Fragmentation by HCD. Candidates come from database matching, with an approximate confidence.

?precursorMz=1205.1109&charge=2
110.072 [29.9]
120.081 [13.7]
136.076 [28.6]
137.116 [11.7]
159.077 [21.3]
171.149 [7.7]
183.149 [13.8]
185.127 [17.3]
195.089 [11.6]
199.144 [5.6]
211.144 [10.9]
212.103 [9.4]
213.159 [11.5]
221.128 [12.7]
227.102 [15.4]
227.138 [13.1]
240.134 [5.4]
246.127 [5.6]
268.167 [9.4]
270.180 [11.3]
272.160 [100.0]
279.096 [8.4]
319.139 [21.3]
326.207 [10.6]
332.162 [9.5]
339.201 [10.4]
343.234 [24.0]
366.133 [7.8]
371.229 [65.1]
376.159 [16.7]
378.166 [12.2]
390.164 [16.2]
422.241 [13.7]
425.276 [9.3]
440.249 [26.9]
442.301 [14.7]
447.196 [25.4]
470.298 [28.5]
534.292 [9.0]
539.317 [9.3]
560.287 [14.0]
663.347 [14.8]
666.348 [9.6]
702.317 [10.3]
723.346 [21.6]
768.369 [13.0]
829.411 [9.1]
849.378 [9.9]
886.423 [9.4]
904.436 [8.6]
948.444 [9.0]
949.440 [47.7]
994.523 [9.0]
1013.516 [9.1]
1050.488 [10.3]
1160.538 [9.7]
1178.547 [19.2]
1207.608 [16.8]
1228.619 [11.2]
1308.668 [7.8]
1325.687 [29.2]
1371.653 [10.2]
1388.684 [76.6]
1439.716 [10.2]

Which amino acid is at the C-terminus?
It is tyrosine (Y).

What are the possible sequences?
1. TGLVVYDSSVPIGATPEYLAGHY, 0.99

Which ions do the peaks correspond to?
110.072: imm. H | 136.076: imm. Y | 159.077: b2 | 171.149: int VV-CO | 183.149: int PI-CO | 185.127: int LA | 195.089: int GH | 199.144: int VV | 211.144: int PI | 213.159: int LV | 227.102: int PE | 268.167: int PIG | 270.180: int GLV | 272.160: b3 | 279.096: int YD | 319.139: y2 | 339.201: int PIGA | 343.234: a4 | 371.229: b4 | 376.159: y3 | 378.166: int VYD | 390.164: int PEY | 440.249: int PIGAT | 442.301: a5 | 447.196: y4 | 470.298: b5 | 560.287: y5 | 723.346: y6 | 904.436: b9-H2O | 949.440: y8 | 1050.488: y9 | 1160.538: y11-H2O | 1178.547: y11 | 1388.684: y13

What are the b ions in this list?
b2, b3, b4 and b5.

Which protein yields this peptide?
28S rRNA (cytosine(4447)-C(5))-methyltransferase (NOP2, P46087), residues 344 to 366.